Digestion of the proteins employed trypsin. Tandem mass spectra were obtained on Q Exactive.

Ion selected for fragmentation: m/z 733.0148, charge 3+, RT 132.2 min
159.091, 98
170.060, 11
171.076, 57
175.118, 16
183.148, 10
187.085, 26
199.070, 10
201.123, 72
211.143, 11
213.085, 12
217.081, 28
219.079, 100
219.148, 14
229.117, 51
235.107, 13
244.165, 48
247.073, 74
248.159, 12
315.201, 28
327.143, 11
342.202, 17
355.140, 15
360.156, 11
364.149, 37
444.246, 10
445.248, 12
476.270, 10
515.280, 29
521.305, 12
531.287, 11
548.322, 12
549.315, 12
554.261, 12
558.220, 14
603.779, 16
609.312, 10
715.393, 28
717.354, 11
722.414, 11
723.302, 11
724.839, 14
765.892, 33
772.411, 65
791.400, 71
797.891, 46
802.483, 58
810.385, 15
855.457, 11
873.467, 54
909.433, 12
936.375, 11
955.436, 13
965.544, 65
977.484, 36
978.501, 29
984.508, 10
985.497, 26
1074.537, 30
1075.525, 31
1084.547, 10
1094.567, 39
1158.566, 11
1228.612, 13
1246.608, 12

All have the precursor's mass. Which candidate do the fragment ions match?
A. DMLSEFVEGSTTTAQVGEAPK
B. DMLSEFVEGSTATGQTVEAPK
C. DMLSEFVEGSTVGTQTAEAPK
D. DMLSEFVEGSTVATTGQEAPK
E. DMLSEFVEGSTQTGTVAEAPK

Candidate E, DMLSEFVEGSTQTGTVAEAPK. b and y ions with a match: 7 for A, 8 for B, 8 for C, 7 for D and 11 for E.

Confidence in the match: confident, 99%
Peak labels:
- y2, 244.165
- y3, 315.201
- y4, 444.246
- y5, 515.280
- y7, 715.393
- y8, 772.411
- y9, 873.467
- y13, 1246.608
- b2, 247.073
- b3, 360.156
- b6, 723.302
- y9-H2O, 855.457
- y10-NH3, 984.508
- y11-H2O, 1084.547
- y13-H2O, 1228.612
- b5-H2O, 558.220
- a2, 219.079
- int. SEF, 364.149